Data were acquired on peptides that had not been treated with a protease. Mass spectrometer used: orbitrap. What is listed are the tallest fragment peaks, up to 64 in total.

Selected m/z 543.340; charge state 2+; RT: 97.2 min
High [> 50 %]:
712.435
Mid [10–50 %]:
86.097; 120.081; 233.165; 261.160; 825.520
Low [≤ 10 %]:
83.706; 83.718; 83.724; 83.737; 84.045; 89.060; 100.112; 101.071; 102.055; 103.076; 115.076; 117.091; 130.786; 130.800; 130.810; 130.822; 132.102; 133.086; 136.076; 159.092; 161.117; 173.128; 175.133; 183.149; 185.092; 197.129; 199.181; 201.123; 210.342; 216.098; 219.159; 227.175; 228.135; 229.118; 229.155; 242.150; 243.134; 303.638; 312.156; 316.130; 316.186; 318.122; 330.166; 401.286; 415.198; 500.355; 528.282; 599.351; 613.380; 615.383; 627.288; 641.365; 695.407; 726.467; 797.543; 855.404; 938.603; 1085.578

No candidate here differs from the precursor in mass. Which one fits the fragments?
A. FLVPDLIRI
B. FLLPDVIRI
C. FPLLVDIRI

B

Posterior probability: 0.99
Fragment assignments: 86.10 = imm(L/I), 120.08 = imm(F), 132.10 = y1, 199.18 = int. LL-CO, 227.18 = int. LL, 233.17 = a2, 261.16 = b2, 312.16 = int. PDV, 401.29 = y3, 500.36 = y4, 615.38 = y5, 695.41 = y6-NH3, 712.44 = y6, 825.52 = y7, 938.60 = y8